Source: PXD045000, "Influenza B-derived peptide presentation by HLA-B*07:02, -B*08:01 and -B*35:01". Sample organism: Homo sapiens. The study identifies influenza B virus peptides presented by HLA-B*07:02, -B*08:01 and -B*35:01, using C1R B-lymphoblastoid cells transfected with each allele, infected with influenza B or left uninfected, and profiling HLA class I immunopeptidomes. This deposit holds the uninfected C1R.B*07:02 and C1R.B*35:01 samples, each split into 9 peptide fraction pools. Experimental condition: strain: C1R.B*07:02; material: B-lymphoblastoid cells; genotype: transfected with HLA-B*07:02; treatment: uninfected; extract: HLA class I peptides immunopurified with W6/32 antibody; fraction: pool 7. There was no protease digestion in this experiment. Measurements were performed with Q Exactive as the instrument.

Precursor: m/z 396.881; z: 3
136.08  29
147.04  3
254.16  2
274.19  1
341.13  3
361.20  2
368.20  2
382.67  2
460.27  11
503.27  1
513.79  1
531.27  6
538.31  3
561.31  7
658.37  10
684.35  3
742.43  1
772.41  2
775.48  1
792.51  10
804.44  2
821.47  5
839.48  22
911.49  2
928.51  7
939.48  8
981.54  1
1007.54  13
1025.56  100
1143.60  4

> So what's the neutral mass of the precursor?
Multiplying (m/z − 1.00728) by 3 gives a neutral mass of 1187.621 Da.

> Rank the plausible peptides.
YPRNPTVRW
Reliability: 99%

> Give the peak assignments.
1025.56 → y8
136.08 → imm Y
460.27 → y3
658.37 → y5
928.51 → y7
561.31 → y4
531.27 → b4
772.41 → y6
368.20 → int(PRN)
254.16 → int(PR)
911.49 → y7-NH3
361.20 → y2
503.27 → a4

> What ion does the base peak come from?
The ion observed at m/z 1025.56 is y8. It represents the last 8 residues (PRNPTVRW), charge 1+.

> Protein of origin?
Sterol O-acyltransferase 1 (SOAT1, P35610), residues 312 to 320.

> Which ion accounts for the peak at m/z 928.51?
Peak at m/z 928.51, assigned y7: the last 7 residues (RNPTVRW), charge 1+.

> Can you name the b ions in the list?
b4.